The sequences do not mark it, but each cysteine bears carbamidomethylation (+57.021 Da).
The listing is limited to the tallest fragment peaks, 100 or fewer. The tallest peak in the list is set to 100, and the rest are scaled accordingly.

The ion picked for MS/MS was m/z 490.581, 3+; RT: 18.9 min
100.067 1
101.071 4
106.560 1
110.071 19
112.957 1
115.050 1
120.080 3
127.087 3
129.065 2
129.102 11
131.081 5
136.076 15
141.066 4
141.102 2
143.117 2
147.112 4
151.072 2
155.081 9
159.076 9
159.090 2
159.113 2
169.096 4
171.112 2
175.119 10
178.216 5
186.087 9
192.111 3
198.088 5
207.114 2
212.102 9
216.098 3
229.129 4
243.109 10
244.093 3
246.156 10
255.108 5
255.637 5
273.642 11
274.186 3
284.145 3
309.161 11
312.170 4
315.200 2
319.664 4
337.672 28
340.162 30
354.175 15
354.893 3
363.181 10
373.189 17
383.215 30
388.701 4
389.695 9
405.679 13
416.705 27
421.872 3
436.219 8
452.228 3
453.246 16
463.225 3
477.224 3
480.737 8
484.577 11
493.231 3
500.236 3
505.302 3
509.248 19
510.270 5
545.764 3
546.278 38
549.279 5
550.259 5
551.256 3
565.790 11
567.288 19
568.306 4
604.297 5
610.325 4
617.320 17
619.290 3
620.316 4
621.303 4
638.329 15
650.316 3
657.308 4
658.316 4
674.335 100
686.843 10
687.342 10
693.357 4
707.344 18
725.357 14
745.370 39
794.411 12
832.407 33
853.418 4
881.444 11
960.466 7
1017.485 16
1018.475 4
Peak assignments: 175.12 = y(1) +R, 246.16 = y(2) +A, 383.22 = y(3) +H, 192.11 = y(3)^2, 546.28 = y(4) +Y, 273.64 = y(4)^2, 617.32 = y(5) +A, 309.16 = y(5)^2, 674.34 = y(6) +G, 337.67 = y(6)^2, 745.37 = y(7) +A, 373.19 = y(7)^2, 832.41 = y(8) +S, 416.71 = y(8)^2, 452.23 = y(9)^2 +A, 960.47 = y(10) +G, 480.74 = y(10)^2, 1017.49 = y(11) +G, 509.25 = y(11)^2, 565.79 = y(12)^2 +L, 686.84 = y(15)^2 +GGQ, 155.08 = b(2) +PG, 212.10 = b(3) +G, 340.16 = b(4) +Q, 453.25 = b(5) +L, 510.27 = b(6) +G, 567.29 = b(7) +G, 638.33 = b(8) +A, 725.36 = b(9) +S, 853.42 = b(11) +AG, 229.13 = y(2)-17, 657.31 = y(6)-17, 500.24 = y(11)-18^2, 436.22 = b(5)-17, 549.28 = b(7)-18, 550.26 = b(7)-17, 620.32 = b(8)-18, 621.30 = b(8)-17, 707.34 = b(9)-18, 127.09 = a(2), 312.17 = a(4), 610.33 = a(8), 484.58 = p-18^3, 115.05 = int GG, 129.07 = int GA, 131.08 = int AS-28, 141.07 = int AS-18, 143.12 = int LG-28, 159.08 = int AS, 171.11 = int LG, 186.09 = int GQ, 198.09 = int GAS-18, 216.10 = int GAS, 243.11 = int GGQ, 101.07 = imm(Q), 110.07 = imm(H), 136.08 = imm(Y), 551.26 = b(7)-17 13C, 687.34 = y(15)^2 13C, 1018.48 = y(11) 13C
Proposed peptide: PGGQLGGASAGAYHAR
P(correct): 0.99
Runners-up: none
Calculated mass: 1468.7171 Da
Intensity explained: 80%
Cleavages seen: 15 of 15
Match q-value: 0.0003
Peptide ends: one end was not made by the enzyme
Stretches of unproven order: none

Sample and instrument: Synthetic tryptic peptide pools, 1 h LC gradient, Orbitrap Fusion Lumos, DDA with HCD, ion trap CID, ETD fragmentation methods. Sample conditions: run type: standard; material: synthetic tryptic peptide pool. Fragmentation used: HCD. Source: synthetic peptides.